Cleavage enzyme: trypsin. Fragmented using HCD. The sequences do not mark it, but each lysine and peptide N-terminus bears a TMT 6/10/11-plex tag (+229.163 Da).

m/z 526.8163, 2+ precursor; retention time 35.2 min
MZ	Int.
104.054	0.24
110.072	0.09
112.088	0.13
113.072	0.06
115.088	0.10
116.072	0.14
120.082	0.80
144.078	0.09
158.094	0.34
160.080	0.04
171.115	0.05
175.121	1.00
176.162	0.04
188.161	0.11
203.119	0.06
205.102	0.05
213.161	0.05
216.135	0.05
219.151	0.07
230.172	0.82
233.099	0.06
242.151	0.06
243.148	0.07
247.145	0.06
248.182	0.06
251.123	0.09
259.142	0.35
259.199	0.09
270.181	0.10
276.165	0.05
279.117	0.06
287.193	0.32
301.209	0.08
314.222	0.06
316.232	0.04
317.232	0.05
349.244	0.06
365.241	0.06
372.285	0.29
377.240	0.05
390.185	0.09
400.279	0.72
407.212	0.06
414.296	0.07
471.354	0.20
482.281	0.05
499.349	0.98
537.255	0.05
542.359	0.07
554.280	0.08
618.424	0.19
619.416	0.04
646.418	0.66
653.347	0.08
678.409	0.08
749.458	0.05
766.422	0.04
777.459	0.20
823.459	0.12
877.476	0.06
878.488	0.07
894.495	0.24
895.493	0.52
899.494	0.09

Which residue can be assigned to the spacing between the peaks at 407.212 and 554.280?
The peaks are 147.068 apart, matching phenylalanine (F) with residue mass 147.068.

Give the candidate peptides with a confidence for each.
GLVFMTR (99%)

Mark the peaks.
175.121 y1, 276.165 y2, 407.212 y3, 554.280 y4, 653.347 y5, 766.422 y6, 287.193 b1, 400.279 b2, 499.349 b3, 646.418 b4, 777.459 b5, 158.094 y1-17, 259.142 y2-17, 390.185 y3-17, 537.255 y4-17, 259.199 a1, 372.285 a2, 471.354 a3, 618.424 a4, 205.102 int. MT-28, 213.161 int. LV, 219.151 int. VF-28, 233.099 int. MT, 247.145 int. VF, 251.123 int. FM-28, 279.117 int. FM, 104.054 M immonium, 112.088 R-17 immonium, 120.082 F immonium, 230.172 intact tag

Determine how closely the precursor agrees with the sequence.
m/z calculated: 526.8098. Resulting error: +12.3 ppm.

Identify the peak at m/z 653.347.
That's y5 at m/z 653.347, in other words the last 5 residues (VFMTR), charge 1+.

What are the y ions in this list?
y1, y2, y3, y4, y5 and y6.